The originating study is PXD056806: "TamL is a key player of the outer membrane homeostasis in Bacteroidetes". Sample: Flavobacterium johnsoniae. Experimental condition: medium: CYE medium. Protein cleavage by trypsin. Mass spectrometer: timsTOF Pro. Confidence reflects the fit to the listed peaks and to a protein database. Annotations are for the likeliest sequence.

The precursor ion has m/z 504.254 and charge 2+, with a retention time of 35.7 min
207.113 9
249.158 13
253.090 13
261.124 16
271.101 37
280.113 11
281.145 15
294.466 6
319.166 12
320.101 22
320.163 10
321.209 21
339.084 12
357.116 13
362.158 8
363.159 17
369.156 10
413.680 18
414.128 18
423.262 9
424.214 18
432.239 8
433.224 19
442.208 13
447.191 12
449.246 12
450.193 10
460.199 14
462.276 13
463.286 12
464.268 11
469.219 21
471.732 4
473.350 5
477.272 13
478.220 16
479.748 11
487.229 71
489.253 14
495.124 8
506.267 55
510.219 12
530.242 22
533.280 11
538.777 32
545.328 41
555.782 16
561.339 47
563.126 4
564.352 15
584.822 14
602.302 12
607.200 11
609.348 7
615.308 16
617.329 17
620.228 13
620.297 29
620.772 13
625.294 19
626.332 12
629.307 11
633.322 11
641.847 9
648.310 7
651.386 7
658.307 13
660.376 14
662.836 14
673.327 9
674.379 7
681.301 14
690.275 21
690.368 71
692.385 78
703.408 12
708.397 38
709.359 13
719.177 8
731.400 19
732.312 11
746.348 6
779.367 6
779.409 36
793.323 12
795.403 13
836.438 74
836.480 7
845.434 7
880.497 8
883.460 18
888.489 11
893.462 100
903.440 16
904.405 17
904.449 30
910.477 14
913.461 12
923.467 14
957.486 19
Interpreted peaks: 462.28: y4, 561.34: y5, 692.39: y6, 779.41: y7, 836.44: y8, 893.46: y9
Candidate sequences:
1. NGGSMVMLAK (near certain)
PTMs: none; Formula: C41H74N12O13S2; Matched intensity: 19%; Backbone bonds with an ion: 6 of 9; From protein: Fumarate hydratase class I (SAMN05444388_10878, A0A1M5RAY2); Species: Flavobacterium johnsoniae; Precursor neutral mass: 1006.493 Da; Order not fixed by the main ion series: M7-K10